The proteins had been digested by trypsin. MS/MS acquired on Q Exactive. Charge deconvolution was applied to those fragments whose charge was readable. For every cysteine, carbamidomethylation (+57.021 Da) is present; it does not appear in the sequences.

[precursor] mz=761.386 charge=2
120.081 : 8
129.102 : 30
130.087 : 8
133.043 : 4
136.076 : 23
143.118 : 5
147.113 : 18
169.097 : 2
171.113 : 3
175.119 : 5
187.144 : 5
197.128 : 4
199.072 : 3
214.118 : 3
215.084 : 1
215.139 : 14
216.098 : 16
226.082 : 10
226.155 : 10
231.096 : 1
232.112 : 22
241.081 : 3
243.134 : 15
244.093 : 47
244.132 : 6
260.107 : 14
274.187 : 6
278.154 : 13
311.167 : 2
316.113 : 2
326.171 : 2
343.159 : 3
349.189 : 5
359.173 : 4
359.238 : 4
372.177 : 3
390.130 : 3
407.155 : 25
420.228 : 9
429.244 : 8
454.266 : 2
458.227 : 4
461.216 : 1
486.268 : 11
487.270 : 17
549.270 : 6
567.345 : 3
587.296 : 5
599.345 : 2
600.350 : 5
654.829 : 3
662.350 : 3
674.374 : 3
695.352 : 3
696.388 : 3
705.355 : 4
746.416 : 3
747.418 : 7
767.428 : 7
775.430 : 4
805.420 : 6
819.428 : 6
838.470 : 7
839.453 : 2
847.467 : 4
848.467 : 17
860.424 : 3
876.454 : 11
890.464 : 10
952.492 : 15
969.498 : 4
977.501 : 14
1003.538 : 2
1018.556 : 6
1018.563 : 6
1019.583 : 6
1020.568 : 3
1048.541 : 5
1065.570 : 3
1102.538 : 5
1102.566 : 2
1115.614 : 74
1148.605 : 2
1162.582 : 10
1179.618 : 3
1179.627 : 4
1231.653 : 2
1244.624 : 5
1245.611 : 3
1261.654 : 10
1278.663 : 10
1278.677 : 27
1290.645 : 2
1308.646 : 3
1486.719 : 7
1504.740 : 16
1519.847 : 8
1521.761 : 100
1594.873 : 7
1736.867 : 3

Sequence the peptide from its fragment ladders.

In neutral form, the 2+ precursor at m/z 761.386 has a mass of 1520.757 Da.

y series (read from the C-terminus; start 19.018, water plus a proton):
y1 147.113: +128.095 = K
y2 278.154: +131.041 = M
y3 349.189: +71.035 = A
y4 420.228: +71.039 = A
y5 549.270: +129.042 = E
y6 662.350: +113.080 = L/I
y7 775.430: +113.080 = L/I
y8 890.464: +115.034 = D
y9 1018.563: +128.099 = K
y10 1115.614: +97.051 = P
y11 1278.677: +163.063 = Y
Taking the last y ion from MH+ leaves 243.09 = a mass that would fit D + Q, or E + N, or G + W

b ladder (N-terminus first), start = proton (1.007):
b2 244.093: +243.086 = a mass that would fit D + Q, or E + N, or G + W
b3 407.155: +163.062 = Y
b(n) 860.424: +453.269 = an open gap
b(n) 1102.538: +242.114 = a mass that would fit E + L/I, or N + Q
b(n) 1244.624: +142.086 = a gap consistent with A + A
Remainder from the last b ion to MH+ minus water: 259.13 = a mass that would fit K + M

The steps fix [243.086 Da]YPKDLLEAAMK, where a mass stands for residues that they leave open. L = Leu or Ile.

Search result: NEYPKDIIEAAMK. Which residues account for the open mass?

- NE: calculated 243.086, observed 243.086
The whole peptide comes to 1520.754 Da, against 1520.757 measured.

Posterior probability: 0.99
Assigned peaks:
ion	m/z
y1-H2O	129.102
y1-NH3	130.087
imm Y	136.076
y1	147.113
a2	216.098
b2-H2O	226.082
b2	244.093
y2	278.154
y3	349.189
b3-NH3	390.130
b3	407.155
y4	420.228
int(PKDI)	454.266
y5	549.270
b10^2	587.296
y6	662.350
y12-H2O^2	695.352
int(PKDIIE)	696.388
y7	775.430
b7	860.424
y8	890.464
y9	1018.563
b9	1102.538
y10	1115.614
b11	1244.624
y11-NH3	1261.654
y11	1278.677
parent	1521.761